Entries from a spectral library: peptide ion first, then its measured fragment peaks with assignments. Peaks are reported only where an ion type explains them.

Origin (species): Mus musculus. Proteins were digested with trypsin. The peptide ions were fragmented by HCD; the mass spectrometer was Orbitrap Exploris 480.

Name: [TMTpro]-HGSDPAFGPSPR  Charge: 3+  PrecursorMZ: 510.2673
m/z 110.072: 216 "imm. H"
m/z 112.087: 38 "imm. R-NH3"
m/z 120.081: 216 "imm. F"
m/z 141.103: 207 "int(PA-CO)"
m/z 155.082: 33 "int(GP)"
m/z 157.098: 31 "int(PS-CO)"
m/z 158.093: 74 "y1-NH3"
m/z 167.082: 28 "int(PS-H2O)"
m/z 169.098: 184 "int(PA)"
m/z 175.119: 258 "y1"
m/z 185.092: 47 "int(PS)"
m/z 213.087: 27 "int(DP)"
m/z 221.640: 445 "b1++"
m/z 224.103: 40 "int(GPS-H2O)"
m/z 228.632: 52 "y4++"
m/z 242.114: 28 "int(GPS)"
m/z 250.151: 193 "b2++"
m/z 254.162: 17 "y2-H2O"
m/z 255.146: 392 "y2-NH3"
m/z 272.172: 577 "y2"
m/z 284.125: 30 "int(DPA)"
m/z 284.662: 99 "b3-H2O++"
m/z 293.667: 145 "b3++"
m/z 305.214: 108 "whole tag"
m/z 316.166: 15 "int(PAF)"
m/z 342.176: 317 "y3-NH3"
m/z 351.181: 999 "b4++"
m/z 359.204: 72 "y3"
m/z 389.184: 12 "int(FGPS)"
m/z 390.703: 18 "b5-H2O++"
m/z 399.709: 64 "b5++"
m/z 414.278: 104 "a1"
m/z 435.227: 31 "b6++"
m/z 438.246: 38 "y4-H2O"
m/z 439.232: 50 "y4-NH3"
m/z 442.274: 160 "b1"
m/z 456.257: 177 "y4"
m/z 496.253: 102 "y5-NH3"
m/z 499.296: 66 "b2"
m/z 513.279: 569 "y5"
m/z 558.334: 17 "a3"
m/z 586.329: 79 "b3"
m/z 643.321: 65 "y6-NH3"
m/z 660.348: 657 "y6"
m/z 683.346: 54 "b4-H2O"
m/z 701.356: 530 "b4"
m/z 731.386: 279 "y7"
m/z 811.413: 17 "y8-NH3"
m/z 828.438: 397 "y8"
Probability: 99%